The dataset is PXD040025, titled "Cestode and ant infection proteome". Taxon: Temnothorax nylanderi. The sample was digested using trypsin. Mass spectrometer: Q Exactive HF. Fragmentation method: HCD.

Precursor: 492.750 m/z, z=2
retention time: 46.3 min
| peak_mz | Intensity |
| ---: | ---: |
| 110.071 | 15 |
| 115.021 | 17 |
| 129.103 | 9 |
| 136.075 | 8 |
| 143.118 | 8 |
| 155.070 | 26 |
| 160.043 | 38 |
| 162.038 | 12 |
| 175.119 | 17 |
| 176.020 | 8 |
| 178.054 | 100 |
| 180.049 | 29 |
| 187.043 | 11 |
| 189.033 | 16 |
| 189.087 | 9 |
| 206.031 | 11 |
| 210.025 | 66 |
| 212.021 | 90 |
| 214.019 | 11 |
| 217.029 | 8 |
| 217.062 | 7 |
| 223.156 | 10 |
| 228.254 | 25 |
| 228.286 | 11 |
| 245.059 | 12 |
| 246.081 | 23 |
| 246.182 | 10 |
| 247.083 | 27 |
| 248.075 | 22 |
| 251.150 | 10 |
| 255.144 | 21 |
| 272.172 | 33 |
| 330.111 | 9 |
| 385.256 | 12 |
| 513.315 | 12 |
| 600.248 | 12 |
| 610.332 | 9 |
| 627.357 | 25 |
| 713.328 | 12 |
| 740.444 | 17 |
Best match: M[Oxidation]D[Dehydrated]LNQLPR
P(correct): 90%
Mods: oxidation on M1 and dehydration on D2; Bonds covered: 6 of 7
Ions assigned:
mz,ion
175.12,y1
217.06,a2
245.06,b2
255.14,y2-NH3
272.17,y2
385.26,y3
513.32,y4
600.25,b5
610.33,y5-NH3
627.36,y5
713.33,b6
740.44,y6